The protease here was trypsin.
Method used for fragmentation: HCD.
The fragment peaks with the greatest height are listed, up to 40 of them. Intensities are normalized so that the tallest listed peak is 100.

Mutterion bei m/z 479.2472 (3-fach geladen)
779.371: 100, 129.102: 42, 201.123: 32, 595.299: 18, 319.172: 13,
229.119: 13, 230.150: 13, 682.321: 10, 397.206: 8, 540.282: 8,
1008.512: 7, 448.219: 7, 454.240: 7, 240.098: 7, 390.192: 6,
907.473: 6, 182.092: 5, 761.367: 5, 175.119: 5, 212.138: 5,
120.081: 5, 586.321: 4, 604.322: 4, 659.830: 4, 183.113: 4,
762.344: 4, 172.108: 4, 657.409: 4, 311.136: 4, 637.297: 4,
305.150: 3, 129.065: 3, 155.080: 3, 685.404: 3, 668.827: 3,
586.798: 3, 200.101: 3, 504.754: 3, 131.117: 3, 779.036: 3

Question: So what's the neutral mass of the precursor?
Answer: Neutral mass: 1434.720 Da; formula: (m/z − 1.00728) × 3.

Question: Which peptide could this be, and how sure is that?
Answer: {"VEQATKPSFESGR": "very strong, 99%"}

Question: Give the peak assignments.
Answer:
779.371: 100 [y7], 129.102: 42 [unassigned], 201.123: 32 [a2], 595.299: 18 [y11-H2O(2+)], 319.172: 13 [y3],
229.119: 13 [b2], 230.150: 13 [internal TK], 682.321: 10 [y6], 397.206: 8 [unassigned], 540.282: 8 [y10(2+)],
1008.512: 7 [y9], 448.219: 7 [y4], 454.240: 7 [y8(2+)], 240.098: 7 [unassigned], 390.192: 6 [y7(2+)],
907.473: 6 [y8], 182.092: 5 [unassigned], 761.367: 5 [y7-H2O], 175.119: 5 [y1], 212.138: 5 [internal TK-H2O],
120.081: 5 [immonium F], 586.321: 4 [unassigned], 604.322: 4 [unassigned], 659.830: 4 [y12-H2O(2+)], 183.113: 4 [unassigned],
762.344: 4 [y7-NH3], 172.108: 4 [unassigned], 657.409: 4 [unassigned], 311.136: 4 [unassigned], 637.297: 4 [unassigned],
305.150: 3 [unassigned], 129.065: 3 [unassigned], 155.080: 3 [unassigned], 685.404: 3 [unassigned], 668.827: 3 [y12(2+)],
586.798: 3 [unassigned], 200.101: 3 [unassigned], 504.754: 3 [y9(2+)], 131.117: 3 [unassigned], 779.036: 3 [unassigned]

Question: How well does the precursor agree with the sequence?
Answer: m/z (calc) = 479.2440; error = +6.6 ppm.

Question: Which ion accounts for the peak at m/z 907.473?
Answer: The peak at m/z 907.473 is the ion y8, which here means the last 8 residues (KPSFESGR), charge 1+.